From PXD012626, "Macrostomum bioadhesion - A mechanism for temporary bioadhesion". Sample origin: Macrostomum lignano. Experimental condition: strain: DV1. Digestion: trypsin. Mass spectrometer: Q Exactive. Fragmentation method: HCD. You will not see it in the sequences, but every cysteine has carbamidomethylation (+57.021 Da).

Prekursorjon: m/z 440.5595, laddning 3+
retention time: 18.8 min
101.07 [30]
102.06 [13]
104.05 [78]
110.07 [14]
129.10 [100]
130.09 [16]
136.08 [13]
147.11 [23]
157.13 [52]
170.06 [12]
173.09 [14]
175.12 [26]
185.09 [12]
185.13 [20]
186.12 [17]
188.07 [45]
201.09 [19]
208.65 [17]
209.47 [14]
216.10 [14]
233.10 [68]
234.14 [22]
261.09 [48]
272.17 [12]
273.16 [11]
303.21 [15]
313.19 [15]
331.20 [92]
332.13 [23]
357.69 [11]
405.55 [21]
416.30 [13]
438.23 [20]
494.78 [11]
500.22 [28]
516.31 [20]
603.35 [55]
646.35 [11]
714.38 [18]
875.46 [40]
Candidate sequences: {"MEALGSQSGKPSK": "99%"}
PTMs: none
Theoretical neutral mass: 1318.6551 Da
Precursor error: +1.2 ppm
Bond coverage: 8 of 12
Precursor neutral mass: 1318.657 Da
Peaks accounted for:
  101.07 Imm-Q
  102.06 Imm-E
  104.05 Imm-M
  129.10 y1-H2O
  130.09 y1-NH3
  147.11 y1
  157.13 internal AL-CO
  173.09 internal EA-CO
  185.09 internal PS
  185.13 internal AL
  186.12 internal GK
  201.09 internal EA
  216.10 internal SQ
  233.10 a2
  234.14 y2
  261.09 b2
  273.16 internal SGK
  313.19 y3-H2O
  331.20 y3
  332.13 b3
  357.69 y7-NH3 2+
  438.23 y9 2+
  494.78 y10 2+
  516.31 y5
  603.35 y6
  714.38 y7-NH3
  875.46 y9